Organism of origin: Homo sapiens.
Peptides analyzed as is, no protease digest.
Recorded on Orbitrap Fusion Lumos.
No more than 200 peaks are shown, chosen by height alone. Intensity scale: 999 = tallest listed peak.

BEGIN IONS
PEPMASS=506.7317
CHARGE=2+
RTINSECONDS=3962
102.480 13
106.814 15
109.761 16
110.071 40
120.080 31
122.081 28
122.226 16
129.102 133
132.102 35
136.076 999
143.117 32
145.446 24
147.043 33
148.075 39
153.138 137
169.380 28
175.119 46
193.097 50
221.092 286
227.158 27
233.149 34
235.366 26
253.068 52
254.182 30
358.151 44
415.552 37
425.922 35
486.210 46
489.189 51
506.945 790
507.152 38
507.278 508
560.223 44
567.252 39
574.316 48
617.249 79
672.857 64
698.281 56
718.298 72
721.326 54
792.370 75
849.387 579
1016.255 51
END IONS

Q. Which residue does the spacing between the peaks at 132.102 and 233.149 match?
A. Delta = 101.047; match: threonine (T) (residue mass 101.048).

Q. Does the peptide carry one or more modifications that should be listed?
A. Modifications to report: none.

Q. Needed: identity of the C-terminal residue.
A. Leucine or isoleucine (L/I).

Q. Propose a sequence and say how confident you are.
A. YGAGYHMTL (confident)

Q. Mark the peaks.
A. 110.071 H immonium | 132.102 y1 | 136.076 Y immonium | 193.097 a2 | 221.092 b2 | 233.149 y2 | 358.151 int(GYH) | 489.189 int(GYHM) | 721.326 y6 | 792.370 y7 | 849.387 y8

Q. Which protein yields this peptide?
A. Phospholipid-transporting ATPase ABCA3 (ABCA3, Q99758), residues 754 to 762.

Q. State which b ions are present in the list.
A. b2.